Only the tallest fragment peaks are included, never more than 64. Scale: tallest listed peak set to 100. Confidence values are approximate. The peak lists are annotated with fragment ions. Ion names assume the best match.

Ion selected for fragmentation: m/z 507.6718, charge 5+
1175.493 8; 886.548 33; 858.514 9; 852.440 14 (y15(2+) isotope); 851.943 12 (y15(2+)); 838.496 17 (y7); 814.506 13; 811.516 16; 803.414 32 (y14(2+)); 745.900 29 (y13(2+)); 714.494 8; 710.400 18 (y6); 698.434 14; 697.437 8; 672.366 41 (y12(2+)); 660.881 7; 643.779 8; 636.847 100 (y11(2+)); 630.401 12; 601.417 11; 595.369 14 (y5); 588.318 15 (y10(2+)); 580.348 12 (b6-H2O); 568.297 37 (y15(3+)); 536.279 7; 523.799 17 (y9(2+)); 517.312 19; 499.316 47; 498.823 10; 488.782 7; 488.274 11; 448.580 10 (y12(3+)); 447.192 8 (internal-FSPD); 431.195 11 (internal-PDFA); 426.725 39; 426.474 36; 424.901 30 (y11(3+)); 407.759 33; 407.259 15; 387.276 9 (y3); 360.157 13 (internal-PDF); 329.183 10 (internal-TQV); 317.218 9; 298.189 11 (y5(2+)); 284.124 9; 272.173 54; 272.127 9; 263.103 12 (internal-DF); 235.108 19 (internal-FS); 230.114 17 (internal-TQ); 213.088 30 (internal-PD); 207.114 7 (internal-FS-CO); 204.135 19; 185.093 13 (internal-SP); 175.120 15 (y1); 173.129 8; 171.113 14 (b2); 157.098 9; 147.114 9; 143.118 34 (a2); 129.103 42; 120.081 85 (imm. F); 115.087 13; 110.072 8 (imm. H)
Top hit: GLTQVVFSPDFAPEAHKDAHIVR
Probability: 99%
Monoisotopic mass: 2533.3078 Da; Precursor mass error: +5.9 ppm; Neutral mass: 2533.323 Da
Likely interfering peptide: GVDLIVVGSR (2+, m/z 507.80): 157.098 is b2, 272.127 is b3, 517.312 is y5, 630.401 is y6, 858.514 is y8

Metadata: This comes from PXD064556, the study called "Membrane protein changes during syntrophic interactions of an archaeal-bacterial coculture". Species listed for the study: Nitratidesulfovibrio vulgaris str. Hildenborough and Methanococcus maripaludis S2. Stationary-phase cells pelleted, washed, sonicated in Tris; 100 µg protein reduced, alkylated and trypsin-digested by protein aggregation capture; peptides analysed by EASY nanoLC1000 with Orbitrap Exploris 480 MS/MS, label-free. Sample details: material: whole cells; medium: CCMA medium, anaerobic, 37 °C; time: stationary phase. The proteins were cleaved with trypsin. Which instrument and fragmentation? Orbitrap Exploris 480 and HCD.